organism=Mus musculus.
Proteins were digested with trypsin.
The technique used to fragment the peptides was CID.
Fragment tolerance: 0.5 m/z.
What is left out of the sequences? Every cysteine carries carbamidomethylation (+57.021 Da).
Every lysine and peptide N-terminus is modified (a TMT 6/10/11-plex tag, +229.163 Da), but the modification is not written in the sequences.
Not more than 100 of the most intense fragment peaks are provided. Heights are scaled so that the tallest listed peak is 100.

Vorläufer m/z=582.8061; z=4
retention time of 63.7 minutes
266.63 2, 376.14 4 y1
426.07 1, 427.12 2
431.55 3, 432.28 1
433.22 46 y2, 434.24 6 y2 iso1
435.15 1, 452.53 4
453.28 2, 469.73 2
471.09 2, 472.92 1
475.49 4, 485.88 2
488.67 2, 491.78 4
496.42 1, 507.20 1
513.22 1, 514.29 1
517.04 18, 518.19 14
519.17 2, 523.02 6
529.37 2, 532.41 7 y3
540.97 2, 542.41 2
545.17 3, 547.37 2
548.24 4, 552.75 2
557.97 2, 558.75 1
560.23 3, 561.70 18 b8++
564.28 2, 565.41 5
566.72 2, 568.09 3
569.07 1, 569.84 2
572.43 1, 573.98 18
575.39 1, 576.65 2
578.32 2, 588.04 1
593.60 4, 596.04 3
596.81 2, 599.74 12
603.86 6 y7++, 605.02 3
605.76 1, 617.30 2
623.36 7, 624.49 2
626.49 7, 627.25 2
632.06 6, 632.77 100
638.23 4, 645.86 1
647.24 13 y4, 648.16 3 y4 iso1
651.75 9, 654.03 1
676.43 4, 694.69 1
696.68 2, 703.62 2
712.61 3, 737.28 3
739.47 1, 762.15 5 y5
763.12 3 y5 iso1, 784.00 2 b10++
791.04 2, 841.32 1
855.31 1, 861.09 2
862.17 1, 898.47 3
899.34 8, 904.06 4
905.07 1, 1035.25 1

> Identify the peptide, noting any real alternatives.
ADMEDLMSSKDDVGK
Match probability: 99%
Close rivals: n/a

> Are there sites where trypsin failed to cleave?
The chain stayed uncut after K10, which makes 1.

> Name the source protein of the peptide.
Myosin-10 (Myh10, Q61879), residues 1511 to 1525.